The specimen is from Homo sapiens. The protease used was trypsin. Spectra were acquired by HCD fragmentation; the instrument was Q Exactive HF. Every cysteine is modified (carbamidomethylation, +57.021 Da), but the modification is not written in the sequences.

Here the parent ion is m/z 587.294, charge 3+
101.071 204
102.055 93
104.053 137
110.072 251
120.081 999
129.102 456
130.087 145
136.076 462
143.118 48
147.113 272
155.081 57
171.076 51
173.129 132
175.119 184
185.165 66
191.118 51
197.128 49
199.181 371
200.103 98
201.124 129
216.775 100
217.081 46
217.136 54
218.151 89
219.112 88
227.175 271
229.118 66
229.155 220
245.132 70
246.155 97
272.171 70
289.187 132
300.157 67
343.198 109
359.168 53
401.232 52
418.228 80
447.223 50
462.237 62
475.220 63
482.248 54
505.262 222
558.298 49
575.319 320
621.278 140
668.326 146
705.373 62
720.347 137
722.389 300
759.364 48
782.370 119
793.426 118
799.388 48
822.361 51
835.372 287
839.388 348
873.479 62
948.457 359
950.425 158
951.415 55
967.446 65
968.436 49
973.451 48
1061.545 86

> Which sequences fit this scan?
KFN(deam)ALFAQGNYSEAAK
Conf.: 95%
Other contenders: -

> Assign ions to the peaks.
y1 (147.11), y2 (218.15), y3 (289.19), y4 (418.23), y5 (505.26), y6 (668.33), y7 (782.37), y8 (839.39), y9 (967.45), b4 (462.24), b5 (575.32), b6 (722.39), b7 (793.43), y1-H2O (129.10), y1-NH3 (130.09), y2-NH3 (201.12), y8-NH3 (822.36), y9-NH3 (950.43), y9-H2O²⁺ (475.22), b5-NH3 (558.30), int. FA-CO (191.12), int. AQ (200.10), int. SE (217.08), int. FA (219.11), int. N(deam)AL (300.16), int. FN(deam)AL (447.22), imm(Q) (101.07), imm(E) (102.06), imm(F) (120.08), imm(Y) (136.08)

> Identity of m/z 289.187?
The ion observed at m/z 289.187 is y3. It represents the last 3 residues (AAK), charge 1+.